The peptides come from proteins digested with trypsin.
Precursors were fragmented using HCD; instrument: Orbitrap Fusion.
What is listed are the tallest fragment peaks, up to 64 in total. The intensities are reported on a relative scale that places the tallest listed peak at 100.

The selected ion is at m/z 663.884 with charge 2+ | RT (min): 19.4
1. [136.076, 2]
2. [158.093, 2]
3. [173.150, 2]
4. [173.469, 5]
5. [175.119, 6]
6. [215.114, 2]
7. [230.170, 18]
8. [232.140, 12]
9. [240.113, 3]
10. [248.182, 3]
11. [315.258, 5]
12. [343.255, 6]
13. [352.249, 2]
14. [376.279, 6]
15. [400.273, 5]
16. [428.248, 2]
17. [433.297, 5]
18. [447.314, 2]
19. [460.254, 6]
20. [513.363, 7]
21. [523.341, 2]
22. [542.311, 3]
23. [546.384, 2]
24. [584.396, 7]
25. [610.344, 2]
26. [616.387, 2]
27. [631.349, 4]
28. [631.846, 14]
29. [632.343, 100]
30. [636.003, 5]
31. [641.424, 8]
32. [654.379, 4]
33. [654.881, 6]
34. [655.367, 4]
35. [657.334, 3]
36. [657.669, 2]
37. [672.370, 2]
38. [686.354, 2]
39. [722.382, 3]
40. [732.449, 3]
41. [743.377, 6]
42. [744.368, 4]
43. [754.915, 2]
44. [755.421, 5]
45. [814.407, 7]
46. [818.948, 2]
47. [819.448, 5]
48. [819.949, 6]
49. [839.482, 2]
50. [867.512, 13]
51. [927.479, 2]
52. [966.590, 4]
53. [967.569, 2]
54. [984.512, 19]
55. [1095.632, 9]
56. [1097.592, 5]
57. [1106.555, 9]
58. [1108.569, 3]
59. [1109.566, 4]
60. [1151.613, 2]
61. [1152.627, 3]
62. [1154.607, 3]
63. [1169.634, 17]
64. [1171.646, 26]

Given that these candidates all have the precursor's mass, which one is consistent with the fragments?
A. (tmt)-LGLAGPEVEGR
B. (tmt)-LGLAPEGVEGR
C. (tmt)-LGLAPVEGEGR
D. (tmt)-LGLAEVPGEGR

A - (tmt)-LGLAGPEVEGR. Matching b and y ions: 17 for A, 15 for B, 13 for C and 13 for D.

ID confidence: high, 99%
Ion assignments: 984.512 is y(10), 230.170 is whole tag, 867.512 is b(7), 232.140 is y(2), 1095.632 is b(9), 641.424 is b(5), 584.396 is b(4), 814.407 is y(8), 513.363 is b(3), 175.119 is y(1), 654.881 is precursor-H2O²⁺, 343.255 is b(1), 743.377 is y(7), 460.254 is y(4), 315.258 is a(1), 400.273 is b(2), 966.590 is b(8), 655.367 is precursor-NH3²⁺, 1152.627 is b(10), 927.479 is y(9), 215.114 is y(2)-NH3, 686.354 is y(6), 158.093 is y(1)-NH3